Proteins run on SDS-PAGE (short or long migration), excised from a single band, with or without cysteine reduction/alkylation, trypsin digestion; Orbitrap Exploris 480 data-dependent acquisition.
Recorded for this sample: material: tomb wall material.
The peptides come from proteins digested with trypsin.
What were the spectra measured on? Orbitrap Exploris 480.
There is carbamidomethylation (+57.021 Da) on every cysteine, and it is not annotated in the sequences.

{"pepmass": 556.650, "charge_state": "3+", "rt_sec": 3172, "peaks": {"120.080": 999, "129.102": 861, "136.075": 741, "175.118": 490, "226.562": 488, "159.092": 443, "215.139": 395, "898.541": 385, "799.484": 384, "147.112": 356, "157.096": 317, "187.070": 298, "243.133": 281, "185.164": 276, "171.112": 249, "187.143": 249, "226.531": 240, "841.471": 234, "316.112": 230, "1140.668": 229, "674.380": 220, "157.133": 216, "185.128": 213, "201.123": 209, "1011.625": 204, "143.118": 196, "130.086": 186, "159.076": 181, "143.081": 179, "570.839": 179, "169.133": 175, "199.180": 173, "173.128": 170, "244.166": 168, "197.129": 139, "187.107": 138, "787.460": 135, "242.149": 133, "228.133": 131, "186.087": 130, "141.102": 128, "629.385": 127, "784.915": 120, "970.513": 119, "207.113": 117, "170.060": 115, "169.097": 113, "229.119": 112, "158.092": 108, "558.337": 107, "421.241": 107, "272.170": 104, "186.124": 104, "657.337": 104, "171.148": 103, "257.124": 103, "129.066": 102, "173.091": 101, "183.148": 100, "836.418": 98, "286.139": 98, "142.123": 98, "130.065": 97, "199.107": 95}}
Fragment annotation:
y1 147.112
y7 799.484
y8 898.541
y9 1011.625
y10 1140.668
y10 2+ 570.839
b2 157.096
b3 286.139
y1-NH3 130.086
y4-H2O 2+ 228.133
a2 129.102
int. GEE 316.112
ID: VGEEIEIVGLRPTQK [almost certain]
PTMs: none; Explained intensity: 25%; Cleavages seen: 7 of 14; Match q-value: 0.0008; Stretches of unproven order: V1-G2, E4-I5, G9-Q14